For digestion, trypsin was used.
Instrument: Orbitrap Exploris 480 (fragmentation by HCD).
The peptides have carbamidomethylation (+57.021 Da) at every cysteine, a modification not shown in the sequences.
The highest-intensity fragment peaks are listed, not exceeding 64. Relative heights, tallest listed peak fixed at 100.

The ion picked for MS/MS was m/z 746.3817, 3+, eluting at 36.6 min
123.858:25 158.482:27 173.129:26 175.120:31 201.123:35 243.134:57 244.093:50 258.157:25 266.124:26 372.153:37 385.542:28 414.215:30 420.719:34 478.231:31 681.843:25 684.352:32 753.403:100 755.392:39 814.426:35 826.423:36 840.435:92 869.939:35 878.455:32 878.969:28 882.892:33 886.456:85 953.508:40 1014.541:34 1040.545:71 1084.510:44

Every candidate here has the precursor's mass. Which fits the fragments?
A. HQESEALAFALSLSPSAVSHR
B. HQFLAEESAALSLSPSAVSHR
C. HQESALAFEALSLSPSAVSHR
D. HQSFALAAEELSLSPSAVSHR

D, HQSFALAAEELSLSPSAVSHR. Per candidate, the matched b and y ions number 8 for A, 8 for B, 8 for C and 12 for D.

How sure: high, 99%
Peak annotations: LS-CO internal (173.129), y1 (175.120), LS internal (201.123), EL internal (243.134), b2 (266.124), y8++ (420.719), b9++ (478.231), b6 (684.352), y7 (753.403), b7 (755.392), b8 (826.423), y8 (840.435), y9 (953.508), y10 (1040.545), b10 (1084.510)